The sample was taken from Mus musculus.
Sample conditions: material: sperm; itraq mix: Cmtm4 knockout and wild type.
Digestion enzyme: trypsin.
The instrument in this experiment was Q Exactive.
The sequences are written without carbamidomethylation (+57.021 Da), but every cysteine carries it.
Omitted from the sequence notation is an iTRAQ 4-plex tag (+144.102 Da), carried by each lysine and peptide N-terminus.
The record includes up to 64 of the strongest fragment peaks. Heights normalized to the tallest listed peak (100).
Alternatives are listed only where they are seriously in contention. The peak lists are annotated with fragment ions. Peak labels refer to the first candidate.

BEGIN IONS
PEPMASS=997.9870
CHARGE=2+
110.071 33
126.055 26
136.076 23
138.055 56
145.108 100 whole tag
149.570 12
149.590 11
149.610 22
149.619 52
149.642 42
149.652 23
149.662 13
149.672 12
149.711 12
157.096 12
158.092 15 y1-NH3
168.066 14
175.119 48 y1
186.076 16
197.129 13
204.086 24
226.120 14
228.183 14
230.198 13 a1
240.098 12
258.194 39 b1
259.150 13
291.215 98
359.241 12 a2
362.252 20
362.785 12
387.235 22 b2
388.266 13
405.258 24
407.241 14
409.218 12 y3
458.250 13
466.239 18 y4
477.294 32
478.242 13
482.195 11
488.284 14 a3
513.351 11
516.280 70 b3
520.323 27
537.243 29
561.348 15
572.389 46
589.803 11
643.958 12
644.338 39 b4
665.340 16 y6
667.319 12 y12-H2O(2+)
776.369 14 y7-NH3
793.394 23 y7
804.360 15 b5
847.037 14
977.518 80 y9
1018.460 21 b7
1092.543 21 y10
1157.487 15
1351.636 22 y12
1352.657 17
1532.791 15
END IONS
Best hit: LEEQCVDALQAQGFSR
Chance of being right: 99%
Modifications: only the fixed ones; Theoretical neutral mass: 1993.9649 Da; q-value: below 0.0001; Taxon: Mus musculus; Residues whose order the peaks leave open: A8-L9, A11-Q12, F14-S15